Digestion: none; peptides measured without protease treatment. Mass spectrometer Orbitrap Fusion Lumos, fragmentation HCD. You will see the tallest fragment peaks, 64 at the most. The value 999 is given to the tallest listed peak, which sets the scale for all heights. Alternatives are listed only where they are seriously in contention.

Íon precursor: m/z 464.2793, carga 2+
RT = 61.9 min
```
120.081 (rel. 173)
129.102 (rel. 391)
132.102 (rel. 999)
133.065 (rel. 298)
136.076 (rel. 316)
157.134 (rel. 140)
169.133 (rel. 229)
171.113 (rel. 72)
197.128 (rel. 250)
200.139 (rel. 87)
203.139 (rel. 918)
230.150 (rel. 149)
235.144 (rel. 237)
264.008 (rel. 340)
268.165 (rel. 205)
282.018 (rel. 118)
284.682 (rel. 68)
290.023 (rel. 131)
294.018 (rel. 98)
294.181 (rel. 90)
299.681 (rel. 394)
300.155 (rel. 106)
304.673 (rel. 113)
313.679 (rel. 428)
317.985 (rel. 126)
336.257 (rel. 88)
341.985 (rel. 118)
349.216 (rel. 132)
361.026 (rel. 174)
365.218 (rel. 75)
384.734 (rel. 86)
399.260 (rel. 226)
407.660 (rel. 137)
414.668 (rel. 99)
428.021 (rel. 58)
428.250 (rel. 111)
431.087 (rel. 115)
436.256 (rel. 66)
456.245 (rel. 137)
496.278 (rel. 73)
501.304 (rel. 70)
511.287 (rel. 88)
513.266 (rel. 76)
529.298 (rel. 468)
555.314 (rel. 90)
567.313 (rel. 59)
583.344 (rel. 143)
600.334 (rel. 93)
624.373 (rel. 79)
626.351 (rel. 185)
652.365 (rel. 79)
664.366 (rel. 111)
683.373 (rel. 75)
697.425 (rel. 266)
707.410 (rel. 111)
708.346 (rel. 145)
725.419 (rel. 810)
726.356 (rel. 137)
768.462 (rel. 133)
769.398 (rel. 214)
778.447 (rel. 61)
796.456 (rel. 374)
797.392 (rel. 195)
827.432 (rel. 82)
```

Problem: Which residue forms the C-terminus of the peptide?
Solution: Leucine or isoleucine, written L/I.

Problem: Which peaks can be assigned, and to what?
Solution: 132.102 = y1+; 203.139 = y2+; 399.260 = y4+; 230.150 = b2+; 529.298 = b5+; 626.351 = b6+; 313.679 = b6++; 725.419 = b7+; 796.456 = b8+; 511.287 = b5-H2O+; 304.673 = b6-H2O++; 707.410 = b7-H2O+; 778.447 = b8-H2O+; 501.304 = a5+; 697.425 = a7+; 768.462 = a8+; 169.133 = PV-CO internal; 171.113 = GL internal; 197.128 = PV internal; 268.165 = GLP internal; 300.155 = EGL internal; 428.250 = KEGL internal

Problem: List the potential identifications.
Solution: TKEGLPVAL [almost certain]
Probable co-eluting peptide: VYDIAAKF (2+), giving 294.181 = y2+; 365.218 = y3+; 436.256 = y4+; 664.366 = y6+; 827.432 = y7+